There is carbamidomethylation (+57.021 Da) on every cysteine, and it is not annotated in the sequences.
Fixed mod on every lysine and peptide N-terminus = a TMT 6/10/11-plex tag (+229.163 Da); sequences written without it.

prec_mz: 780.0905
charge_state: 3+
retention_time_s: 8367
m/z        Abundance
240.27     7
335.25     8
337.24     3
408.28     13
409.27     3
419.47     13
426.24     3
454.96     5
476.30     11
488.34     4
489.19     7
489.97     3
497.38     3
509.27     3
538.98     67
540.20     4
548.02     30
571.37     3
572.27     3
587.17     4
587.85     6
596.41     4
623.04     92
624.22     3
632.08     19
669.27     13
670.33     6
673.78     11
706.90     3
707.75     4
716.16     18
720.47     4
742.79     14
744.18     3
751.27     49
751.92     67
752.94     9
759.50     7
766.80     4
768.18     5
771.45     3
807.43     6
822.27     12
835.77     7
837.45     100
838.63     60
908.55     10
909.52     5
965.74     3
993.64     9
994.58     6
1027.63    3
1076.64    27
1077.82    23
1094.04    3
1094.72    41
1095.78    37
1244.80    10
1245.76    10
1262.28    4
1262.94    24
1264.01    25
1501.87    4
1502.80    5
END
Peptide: FVPFSWTPAPAAPAPPSAAAR
Reliability: 99%
Runners-up: -
PTMs: only the fixed ones
Theoretical neutral mass: 2337.2473 Da
Error: +1.0 ppm
Organism: Paratrimastix pyriformis
Residues the ladder does not order: F1-V2, P3-F4, P8-A9, P10-A11, P13-A14, P16-R21
Annotation:
- y9, 837.45
- y14++, 623.04
- y12++, 538.98
- y9 isotope, 838.63
- b12++, 751.27
- b7, 1094.72
- b7++, 548.02
- y12, 1076.64
- b9, 1262.94
- y12 isotope, 1077.82
- b9++, 632.08
- b11++, 716.16
- b12-H2O++, 742.79
- y9++, 419.47
- y7, 669.27
- b2, 476.30
- y15++, 673.78
- y14, 1244.80
- y14 isotope, 1245.76
- y10, 908.55
- b6, 993.64
- y7++, 335.25
- b14++, 835.77
- y7 isotope, 670.33
- b6 isotope, 994.58
- b5, 807.43
- y10 isotope, 909.52
- y10++, 454.96
- b4, 720.47
- b12, 1501.87
- y16++, 766.80
- b11-H2O++, 706.90
- y6, 572.27

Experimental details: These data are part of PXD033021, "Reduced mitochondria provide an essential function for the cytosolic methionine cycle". Species sampled: Paratrimastix pyriformis. Sample conditions: material: cells; tmt channels: differential centrifugation subcellular fractions (LOPIT). The peptides come from proteins digested with trypsin. Data were collected with CID fragmentation on Orbitrap Fusion. Fragment masses are of low resolution, good to about 0.5 m/z.